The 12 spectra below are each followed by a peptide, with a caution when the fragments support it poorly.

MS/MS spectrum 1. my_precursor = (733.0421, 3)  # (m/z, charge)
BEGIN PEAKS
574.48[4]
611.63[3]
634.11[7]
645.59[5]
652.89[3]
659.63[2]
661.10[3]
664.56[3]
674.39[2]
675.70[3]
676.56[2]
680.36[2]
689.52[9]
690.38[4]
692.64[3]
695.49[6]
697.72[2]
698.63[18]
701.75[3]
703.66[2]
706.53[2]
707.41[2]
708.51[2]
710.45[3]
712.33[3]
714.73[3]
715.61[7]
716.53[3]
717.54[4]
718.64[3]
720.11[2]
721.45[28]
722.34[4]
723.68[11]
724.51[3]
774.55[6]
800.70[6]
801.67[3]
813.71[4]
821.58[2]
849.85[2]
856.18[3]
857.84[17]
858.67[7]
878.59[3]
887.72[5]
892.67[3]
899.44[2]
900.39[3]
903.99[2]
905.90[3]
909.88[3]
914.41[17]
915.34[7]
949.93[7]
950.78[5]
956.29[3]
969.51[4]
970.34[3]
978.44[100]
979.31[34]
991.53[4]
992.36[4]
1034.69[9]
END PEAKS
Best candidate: LQGAINFN(+0.98)GGGHVNHSIFWK
Reliability: 30%
Other contenders: LQGAIN(+0.98)FNGGGHVNHSIFWK (10%); LQGAINFNGGGHVNHSIFWK via the M+1 peak (10%); LQGAINFNGGGHVN(+0.98)HSIFWK (5%); anything else (45%)
The 1 Da shift has two readings: isotope or deamidation.
Fragment ions for the leading candidate: 680.36 -> y5, 857.84 -> y15++, 978.44 -> y18++, 689.52 -> y19-H2O+++, 914.41 -> y16++ or y7-NH3

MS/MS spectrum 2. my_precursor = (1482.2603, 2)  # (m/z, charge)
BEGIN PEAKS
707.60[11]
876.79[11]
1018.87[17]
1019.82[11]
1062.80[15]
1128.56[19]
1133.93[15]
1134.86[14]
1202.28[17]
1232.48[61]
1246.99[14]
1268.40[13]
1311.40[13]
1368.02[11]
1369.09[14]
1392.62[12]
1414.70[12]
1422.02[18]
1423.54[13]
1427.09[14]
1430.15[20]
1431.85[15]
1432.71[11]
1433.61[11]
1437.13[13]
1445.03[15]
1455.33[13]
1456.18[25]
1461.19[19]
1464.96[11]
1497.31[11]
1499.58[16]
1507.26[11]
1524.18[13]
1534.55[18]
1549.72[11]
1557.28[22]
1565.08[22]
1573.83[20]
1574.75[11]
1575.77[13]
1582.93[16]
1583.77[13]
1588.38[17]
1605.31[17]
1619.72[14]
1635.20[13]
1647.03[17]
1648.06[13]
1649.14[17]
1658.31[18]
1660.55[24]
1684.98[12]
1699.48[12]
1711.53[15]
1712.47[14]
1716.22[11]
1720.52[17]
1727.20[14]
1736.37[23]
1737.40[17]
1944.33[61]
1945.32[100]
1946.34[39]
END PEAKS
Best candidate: IPVSYFPDVPSGEVVEIAADTTIADTVR via the M+2 peak
Reliability: 40%
Other contenders: anything else (60%)
Fragment ions: 876.79 -> y8, 1062.80 -> y10, 1133.93 -> y11, 1246.99 -> y12, 1573.83 -> y15, 1944.33 -> y19, 707.60 -> b6, 1018.87 -> b9, 1684.98 -> y16-H2O, 1019.82 -> b9 isotope, 1134.86 -> y11 isotope, 1574.75 -> y15 isotope

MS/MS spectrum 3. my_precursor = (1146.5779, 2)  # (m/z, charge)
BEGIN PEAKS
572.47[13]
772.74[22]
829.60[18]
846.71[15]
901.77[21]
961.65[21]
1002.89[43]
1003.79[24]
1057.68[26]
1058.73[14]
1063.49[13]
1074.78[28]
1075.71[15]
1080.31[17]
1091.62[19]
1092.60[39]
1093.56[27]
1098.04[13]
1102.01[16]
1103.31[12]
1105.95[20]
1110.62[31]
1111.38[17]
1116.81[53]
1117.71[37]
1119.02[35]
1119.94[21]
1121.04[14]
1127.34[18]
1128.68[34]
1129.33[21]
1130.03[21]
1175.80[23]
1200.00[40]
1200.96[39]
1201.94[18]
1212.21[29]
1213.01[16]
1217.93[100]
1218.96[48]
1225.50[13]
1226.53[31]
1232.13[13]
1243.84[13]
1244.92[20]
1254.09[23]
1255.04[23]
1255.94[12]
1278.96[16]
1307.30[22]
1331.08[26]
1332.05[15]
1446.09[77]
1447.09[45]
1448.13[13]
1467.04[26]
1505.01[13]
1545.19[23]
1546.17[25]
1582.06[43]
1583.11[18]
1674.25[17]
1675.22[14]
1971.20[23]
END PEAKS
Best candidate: NLENFEVDITNTESLLQGVR via the M+1 peak
Reliability: 75%
Other contenders: NLENFEVDITN(+0.98)TESLLQGVR (20%)
The 1 Da shift has two readings: isotope or deamidation.
Fragment ions for the leading candidate: 572.47 -> y5, 772.74 -> y7, 901.77 -> y8, 1002.89 -> y9, 1116.81 -> y10, 1217.93 -> y11, 1331.08 -> y12, 1446.09 -> y13, 1545.19 -> y14, 1674.25 -> y15, 846.71 -> b7, 961.65 -> b8, 1074.78 -> b9, 1175.80 -> b10, 1080.31 -> y19-H2O++, 829.60 -> b7-NH3, 1057.68 -> b9-NH3, 1003.79 -> y9 isotope, 1058.73 -> b9-NH3 isotope, 1075.71 -> b9 isotope, 1117.71 -> y10 isotope, 1218.96 -> y11 isotope, 1332.05 -> y12 isotope, 1447.09 -> y13 isotope, 1546.17 -> y14 isotope, 1675.22 -> y15 isotope

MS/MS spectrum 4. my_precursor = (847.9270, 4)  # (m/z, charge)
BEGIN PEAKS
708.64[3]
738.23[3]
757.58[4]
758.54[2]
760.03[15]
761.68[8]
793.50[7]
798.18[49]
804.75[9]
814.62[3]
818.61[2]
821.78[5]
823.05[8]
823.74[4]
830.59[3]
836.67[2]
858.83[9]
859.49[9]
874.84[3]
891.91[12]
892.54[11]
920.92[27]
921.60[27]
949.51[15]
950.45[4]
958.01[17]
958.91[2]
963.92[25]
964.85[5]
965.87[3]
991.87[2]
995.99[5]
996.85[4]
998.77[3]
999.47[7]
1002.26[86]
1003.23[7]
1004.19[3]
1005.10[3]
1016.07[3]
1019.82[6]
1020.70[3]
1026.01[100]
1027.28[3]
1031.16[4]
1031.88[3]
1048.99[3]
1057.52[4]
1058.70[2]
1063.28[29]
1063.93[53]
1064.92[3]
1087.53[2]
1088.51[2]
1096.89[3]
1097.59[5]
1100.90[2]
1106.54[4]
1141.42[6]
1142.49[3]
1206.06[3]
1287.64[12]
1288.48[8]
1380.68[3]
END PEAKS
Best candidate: VTLADQSVYEADVVGFDEDKDVAVLHIDAPR via the M+2 peak
Reliability: 55%
Other contenders: anything else (45%)
Fragment ions: 858.83 -> y23+++, 1063.28 -> y29+++, 1106.54 -> b10, 798.18 -> y22-H2O+++, 920.92 -> y16++ or y25+++

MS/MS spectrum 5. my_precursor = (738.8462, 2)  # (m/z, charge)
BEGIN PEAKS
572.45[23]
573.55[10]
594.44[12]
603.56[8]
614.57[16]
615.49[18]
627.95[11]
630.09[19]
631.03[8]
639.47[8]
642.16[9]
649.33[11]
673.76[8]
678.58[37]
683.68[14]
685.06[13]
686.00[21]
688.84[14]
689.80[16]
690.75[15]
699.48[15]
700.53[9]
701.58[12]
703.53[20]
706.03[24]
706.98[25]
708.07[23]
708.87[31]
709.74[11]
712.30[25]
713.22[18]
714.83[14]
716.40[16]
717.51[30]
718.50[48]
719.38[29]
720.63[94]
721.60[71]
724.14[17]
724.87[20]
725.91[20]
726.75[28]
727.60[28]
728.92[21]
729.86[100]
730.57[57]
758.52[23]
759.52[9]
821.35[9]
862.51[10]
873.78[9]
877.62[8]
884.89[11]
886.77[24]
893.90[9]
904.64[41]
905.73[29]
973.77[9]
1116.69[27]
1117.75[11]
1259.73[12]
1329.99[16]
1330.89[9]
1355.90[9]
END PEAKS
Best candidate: RAEMDDSVPDAAAK via the M+1 peak
Reliability: 95%
Fragment ions: 572.45 -> y6, 758.52 -> y8, 603.56 -> b5, 718.50 -> b6, 904.64 -> b8, 1116.69 -> b10, 573.55 -> y6 isotope, 719.38 -> b6 isotope, 759.52 -> y8 isotope, 905.73 -> b8 isotope, 1117.75 -> b10 isotope

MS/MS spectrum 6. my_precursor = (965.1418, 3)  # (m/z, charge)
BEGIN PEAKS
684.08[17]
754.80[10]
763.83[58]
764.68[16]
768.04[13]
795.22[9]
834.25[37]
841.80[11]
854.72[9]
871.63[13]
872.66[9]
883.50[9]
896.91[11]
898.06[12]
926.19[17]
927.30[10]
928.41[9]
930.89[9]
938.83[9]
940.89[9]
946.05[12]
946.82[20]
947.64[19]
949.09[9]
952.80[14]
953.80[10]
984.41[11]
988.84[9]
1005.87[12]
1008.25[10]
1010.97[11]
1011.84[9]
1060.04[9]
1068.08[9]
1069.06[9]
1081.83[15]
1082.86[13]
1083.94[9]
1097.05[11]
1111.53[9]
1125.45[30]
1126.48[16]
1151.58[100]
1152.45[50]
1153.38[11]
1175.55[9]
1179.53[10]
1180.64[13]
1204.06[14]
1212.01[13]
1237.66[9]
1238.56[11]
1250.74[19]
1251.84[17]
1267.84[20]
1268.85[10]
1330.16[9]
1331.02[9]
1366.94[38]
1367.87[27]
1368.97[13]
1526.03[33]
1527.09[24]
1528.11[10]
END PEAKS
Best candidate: WEALQENPLEGVPFTVEEFEEALSK via the M+2 peak
Reliability: 75%
Other contenders: anything else (25%)
Fragment ions: 952.80 -> y8, 1526.03 -> y13, 763.83 -> y13++, 841.80 -> y15++, 871.63 -> b7, 1267.84 -> b11, 1366.94 -> b12, 684.08 -> b12++, 1081.83 -> b9 or y9, 953.80 -> y8 isotope, 1268.85 -> b11 isotope, 1367.87 -> b12 isotope, 1527.09 -> y13 isotope

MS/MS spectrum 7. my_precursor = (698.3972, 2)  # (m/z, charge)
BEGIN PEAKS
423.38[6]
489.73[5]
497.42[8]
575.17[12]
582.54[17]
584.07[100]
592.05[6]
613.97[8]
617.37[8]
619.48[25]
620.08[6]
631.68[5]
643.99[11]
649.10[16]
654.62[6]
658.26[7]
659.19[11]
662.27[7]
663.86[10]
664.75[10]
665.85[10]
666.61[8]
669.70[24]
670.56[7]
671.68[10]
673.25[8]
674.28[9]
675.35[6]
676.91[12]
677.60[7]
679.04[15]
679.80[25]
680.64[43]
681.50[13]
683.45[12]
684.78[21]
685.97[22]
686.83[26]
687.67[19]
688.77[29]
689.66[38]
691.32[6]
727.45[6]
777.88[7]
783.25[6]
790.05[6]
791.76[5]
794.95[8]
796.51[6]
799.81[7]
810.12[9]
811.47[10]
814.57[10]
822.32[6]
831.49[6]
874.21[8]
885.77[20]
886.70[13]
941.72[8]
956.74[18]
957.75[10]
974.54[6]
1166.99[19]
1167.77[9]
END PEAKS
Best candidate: SAAPLASESPPLKK
Reliability: 99%
Fragment ions: 582.54 -> y5, 669.70 -> y6, 885.77 -> y8, 956.74 -> y9, 1166.99 -> y11, 584.07 -> y11++, 619.48 -> y12++, 727.45 -> b8, 814.57 -> b9, 796.51 -> b9-H2O, 689.66 -> precursor-H2O++, 670.56 -> y6 isotope, 886.70 -> y8 isotope, 957.75 -> y9 isotope

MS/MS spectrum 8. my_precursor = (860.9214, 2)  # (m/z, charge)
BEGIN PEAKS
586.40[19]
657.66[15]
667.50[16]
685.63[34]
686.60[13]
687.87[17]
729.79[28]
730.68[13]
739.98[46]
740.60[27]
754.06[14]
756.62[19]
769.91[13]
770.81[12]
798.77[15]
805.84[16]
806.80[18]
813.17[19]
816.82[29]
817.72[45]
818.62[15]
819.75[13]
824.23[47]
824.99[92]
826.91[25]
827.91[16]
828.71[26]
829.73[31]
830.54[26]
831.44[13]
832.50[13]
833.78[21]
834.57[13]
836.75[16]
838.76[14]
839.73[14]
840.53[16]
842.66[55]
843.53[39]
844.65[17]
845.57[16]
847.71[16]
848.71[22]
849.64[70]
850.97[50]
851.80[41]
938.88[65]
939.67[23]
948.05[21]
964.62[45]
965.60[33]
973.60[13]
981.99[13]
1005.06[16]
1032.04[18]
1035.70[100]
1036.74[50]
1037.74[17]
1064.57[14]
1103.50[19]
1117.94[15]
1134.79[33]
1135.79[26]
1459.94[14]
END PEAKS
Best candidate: TLEELVADGDSSLENK via the M+1 peak
Reliability: 55%
Other contenders: anything else (45%)
Fragment ions: 849.64 -> y8, 964.62 -> y9, 1035.70 -> y10, 1134.79 -> y11, 586.40 -> b5, 685.63 -> b6, 756.62 -> b7, 1459.94 -> b14, 667.50 -> b6-H2O, 657.66 -> a6, 686.60 -> b6 isotope, 965.60 -> y9 isotope, 1036.74 -> y10 isotope, 1135.79 -> y11 isotope

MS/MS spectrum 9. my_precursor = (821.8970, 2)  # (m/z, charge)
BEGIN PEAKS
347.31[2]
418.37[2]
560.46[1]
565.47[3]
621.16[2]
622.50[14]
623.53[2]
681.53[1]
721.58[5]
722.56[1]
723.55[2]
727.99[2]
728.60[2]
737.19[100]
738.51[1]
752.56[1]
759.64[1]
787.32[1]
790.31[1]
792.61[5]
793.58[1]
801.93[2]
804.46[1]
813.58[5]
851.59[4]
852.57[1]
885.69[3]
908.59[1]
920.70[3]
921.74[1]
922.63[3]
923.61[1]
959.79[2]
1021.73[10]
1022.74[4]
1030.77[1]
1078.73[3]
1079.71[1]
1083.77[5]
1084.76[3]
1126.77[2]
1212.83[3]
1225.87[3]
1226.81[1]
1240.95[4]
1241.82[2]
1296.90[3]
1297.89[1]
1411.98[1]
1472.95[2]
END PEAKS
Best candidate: GIPYEYQAVGFAN(+0.98)GR
Reliability: 95%
Fragment ions: 418.37 -> y4, 565.47 -> y5, 622.50 -> y6, 721.58 -> y7, 792.61 -> y8, 920.70 -> y9, 1083.77 -> y10, 1212.83 -> y11, 737.19 -> y13++, 851.59 -> b7, 922.63 -> b8, 1021.73 -> b9, 1078.73 -> b10, 1225.87 -> b11, 1296.90 -> b12, 623.53 -> y6 isotope, 722.56 -> y7 isotope, 793.58 -> y8 isotope, 852.57 -> b7 isotope, 921.74 -> y9 isotope, 923.61 -> b8 isotope, 1022.74 -> b9 isotope, 1079.71 -> b10 isotope, 1084.76 -> y10 isotope, 1226.81 -> b11 isotope, 1297.89 -> b12 isotope

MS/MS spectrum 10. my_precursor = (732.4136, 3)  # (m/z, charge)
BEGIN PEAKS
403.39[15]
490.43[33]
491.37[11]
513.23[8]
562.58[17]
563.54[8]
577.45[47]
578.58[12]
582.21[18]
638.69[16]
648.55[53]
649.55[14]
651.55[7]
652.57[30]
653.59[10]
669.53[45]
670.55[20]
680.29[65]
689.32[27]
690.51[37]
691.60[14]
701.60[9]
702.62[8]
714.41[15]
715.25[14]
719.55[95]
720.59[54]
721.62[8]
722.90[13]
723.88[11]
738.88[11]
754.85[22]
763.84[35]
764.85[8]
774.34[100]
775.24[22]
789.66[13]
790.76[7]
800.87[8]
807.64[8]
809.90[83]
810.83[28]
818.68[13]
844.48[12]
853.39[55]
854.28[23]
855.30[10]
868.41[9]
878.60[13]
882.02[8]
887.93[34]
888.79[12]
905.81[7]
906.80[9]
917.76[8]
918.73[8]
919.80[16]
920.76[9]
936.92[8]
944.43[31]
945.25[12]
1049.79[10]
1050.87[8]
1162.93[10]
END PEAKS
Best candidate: VGSVVNLPPWILTVAASSIDR via the M+1 peak
Reliability: 65%
Other contenders: VGSVVN(+0.98)LPPWILTVAASSIDR (35%)
The 1 Da shift has two readings: isotope or deamidation.
Fragment ions for the leading candidate: 403.39 -> y3, 490.43 -> y4, 577.45 -> y5, 648.55 -> y6, 719.55 -> y7, 818.68 -> y8, 763.84 -> y14++, 669.53 -> b7, 1049.79 -> b10, 1162.93 -> b11, 582.21 -> b11++, 638.69 -> b12++, 689.32 -> b13++, 738.88 -> b14++, 774.34 -> b15++, 809.90 -> b16++, 853.39 -> b17++, 651.55 -> b7-H2O, 680.29 -> b13-H2O++, 887.93 -> b18-H2O++, 944.43 -> b19-H2O++, 491.37 -> y4 isotope, 578.58 -> y5 isotope, 649.55 -> y6 isotope, 670.55 -> b7 isotope, 720.59 -> y7 isotope, 1050.87 -> b10 isotope

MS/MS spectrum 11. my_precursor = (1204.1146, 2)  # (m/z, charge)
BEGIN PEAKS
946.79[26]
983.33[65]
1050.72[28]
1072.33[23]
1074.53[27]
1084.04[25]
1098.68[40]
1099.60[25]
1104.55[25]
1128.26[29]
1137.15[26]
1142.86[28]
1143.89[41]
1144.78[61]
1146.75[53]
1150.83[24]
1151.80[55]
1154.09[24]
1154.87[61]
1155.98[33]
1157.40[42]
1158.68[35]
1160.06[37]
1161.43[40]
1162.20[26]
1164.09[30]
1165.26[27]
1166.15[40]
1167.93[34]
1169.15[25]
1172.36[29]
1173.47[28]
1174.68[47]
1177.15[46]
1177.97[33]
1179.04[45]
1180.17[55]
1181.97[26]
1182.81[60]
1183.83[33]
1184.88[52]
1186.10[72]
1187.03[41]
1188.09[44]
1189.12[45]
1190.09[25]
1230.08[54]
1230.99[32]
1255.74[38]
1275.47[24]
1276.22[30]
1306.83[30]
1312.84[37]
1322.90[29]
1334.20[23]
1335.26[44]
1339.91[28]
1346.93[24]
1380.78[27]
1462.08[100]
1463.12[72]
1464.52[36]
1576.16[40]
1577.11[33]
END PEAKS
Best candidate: QIQSLNFNPGGVTSMLQVVDMK via the M+1 peak
Reliability: 45%
Other contenders: anything else (55%)
Fragment ions: 1050.72 -> y9, 1151.80 -> y10, 1462.08 -> y14, 1576.16 -> y15, 1255.74 -> b12, 946.79 -> y8-NH3, 1346.93 -> y13-H2O, 1339.91 -> b13-NH3, 1463.12 -> y14 isotope, 1577.11 -> y15 isotope

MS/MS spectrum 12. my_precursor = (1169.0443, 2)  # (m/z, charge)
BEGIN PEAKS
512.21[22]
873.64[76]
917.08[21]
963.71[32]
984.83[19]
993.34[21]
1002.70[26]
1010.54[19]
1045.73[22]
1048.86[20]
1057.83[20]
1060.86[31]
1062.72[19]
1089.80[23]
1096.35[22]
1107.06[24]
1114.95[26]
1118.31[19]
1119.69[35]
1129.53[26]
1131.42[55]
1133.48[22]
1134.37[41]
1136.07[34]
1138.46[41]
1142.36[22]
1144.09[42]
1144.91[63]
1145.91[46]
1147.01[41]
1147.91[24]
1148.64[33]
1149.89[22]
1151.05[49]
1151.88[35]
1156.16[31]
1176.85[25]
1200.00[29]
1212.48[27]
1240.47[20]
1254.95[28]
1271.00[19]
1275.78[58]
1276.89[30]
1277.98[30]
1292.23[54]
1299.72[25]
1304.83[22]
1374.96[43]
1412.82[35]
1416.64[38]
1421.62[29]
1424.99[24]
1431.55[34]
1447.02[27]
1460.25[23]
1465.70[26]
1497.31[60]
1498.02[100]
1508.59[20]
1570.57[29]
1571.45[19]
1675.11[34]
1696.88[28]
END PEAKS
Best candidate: FEEVSAGN(+0.98)GAVVSSEPASVNEEK
Reliability: 65%
Other contenders: anything else (35%)
Fragment ions: 873.64 -> y8, 1002.70 -> y9, 1089.80 -> y10, 1176.85 -> y11, 1275.78 -> y12, 1374.96 -> y13, 1675.11 -> y17, 917.08 -> y19++, 963.71 -> b10, 1062.72 -> b11, 1045.73 -> b11-NH3, 1447.02 -> b15-H2O, 1276.89 -> y12 isotope

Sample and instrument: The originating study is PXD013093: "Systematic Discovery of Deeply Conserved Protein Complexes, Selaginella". The sample was obtained from Selaginella moellendorffii. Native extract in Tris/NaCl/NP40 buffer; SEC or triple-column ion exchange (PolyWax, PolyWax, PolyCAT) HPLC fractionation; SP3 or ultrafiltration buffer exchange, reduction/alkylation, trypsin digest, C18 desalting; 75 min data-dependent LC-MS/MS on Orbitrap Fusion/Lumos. The digesting enzyme was trypsin. The instrument in this experiment was Orbitrap Fusion Lumos. Fragments were measured at unit resolution, so match them within 0.5 m/z.